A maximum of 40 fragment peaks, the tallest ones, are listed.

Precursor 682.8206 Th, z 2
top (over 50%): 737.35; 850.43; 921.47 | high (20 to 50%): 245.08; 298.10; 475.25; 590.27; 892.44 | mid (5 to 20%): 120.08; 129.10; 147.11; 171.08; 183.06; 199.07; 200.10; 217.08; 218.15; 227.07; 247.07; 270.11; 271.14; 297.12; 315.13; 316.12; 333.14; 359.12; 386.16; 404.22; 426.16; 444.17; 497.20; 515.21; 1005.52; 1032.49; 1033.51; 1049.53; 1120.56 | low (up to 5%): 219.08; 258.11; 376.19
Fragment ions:
120.08: imm. F
129.10: y1-H2O
147.11: y1
200.10: AQ internal
217.08: a2
218.15: y2
227.07: b2-H2O
245.08: b2
258.11: AGE internal
271.14: AQA internal
298.10: b3-H2O
315.13: DAQ internal
316.12: b3
376.19: LFD internal
404.22: y4
426.16: b4-H2O
444.17: b4
475.25: y5
497.20: b5-H2O
515.21: b5
590.27: y6
737.35: y7
850.43: y8
921.47: y9
1049.53: y10
1120.56: y11
Shortlist:
#1 EDAQALFDAGEAK, confident
PTMs: none
Calculated mass: 1363.6256 Da
Error: +0.8 ppm
Backbone bonds with an ion: 10 of 12
Source protein: Annexin (LOC113501989, A0A7E5WFF1)
Protein positions: 178-190
Organism: Trichoplusia ni
Stretches of unproven order: E1-D2, G10-E11

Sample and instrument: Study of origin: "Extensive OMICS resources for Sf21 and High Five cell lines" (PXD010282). Organisms in this study: Spodoptera frugiperda and Trichoplusia ni. The sample: strain: High Five; material: cells; extract: tryptic peptides, high pH reversed-phase prefractionated; method: MaxQuant Andromeda peak list, HCD FTMS. The sample was digested using trypsin. The software merged each recognised isotope cluster into one peak at charge 1.